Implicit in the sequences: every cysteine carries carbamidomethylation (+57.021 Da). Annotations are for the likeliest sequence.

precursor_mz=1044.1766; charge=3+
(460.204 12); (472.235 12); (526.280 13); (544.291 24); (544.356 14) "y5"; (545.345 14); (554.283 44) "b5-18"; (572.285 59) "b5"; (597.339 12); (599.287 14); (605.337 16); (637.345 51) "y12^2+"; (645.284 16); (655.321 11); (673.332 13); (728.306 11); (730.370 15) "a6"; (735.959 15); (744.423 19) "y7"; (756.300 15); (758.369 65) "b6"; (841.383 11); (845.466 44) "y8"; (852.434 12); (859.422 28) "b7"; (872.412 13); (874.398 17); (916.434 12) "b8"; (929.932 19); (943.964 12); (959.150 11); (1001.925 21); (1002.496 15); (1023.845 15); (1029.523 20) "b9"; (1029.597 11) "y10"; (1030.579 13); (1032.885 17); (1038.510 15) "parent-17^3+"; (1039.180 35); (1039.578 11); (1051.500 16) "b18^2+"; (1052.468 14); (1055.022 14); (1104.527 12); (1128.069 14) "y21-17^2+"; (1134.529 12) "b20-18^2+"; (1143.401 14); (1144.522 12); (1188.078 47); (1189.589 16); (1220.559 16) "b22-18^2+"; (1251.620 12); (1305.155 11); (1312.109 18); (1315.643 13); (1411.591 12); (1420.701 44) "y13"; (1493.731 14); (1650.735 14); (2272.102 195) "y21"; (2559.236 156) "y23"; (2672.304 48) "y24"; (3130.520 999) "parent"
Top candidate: LEDTLWTGLTDTHVQM[Oxidation]PM[Oxidation]AITAENLAVK - highly likely
PTMs: oxidation on M16 and oxidation on M18
Molecular formula: C136H220N34O46S2
Calculated mass: 3129.5362 Da
Error: -9.0 ppm
Bonds covered: 12 of 27
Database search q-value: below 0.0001
From protein: 3-ketoacyl-CoA thiolase, mitochondrial (ACAA2, Q3T0R7)
Position in protein: 144-171

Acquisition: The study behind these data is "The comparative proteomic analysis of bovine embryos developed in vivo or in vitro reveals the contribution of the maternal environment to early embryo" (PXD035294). The sample analysed here came from Bos taurus. The sample: material: pool of 4 embryos; time: 4-6 cell stage. Peptides were produced with trypsin as the protease. Measured on timsTOF.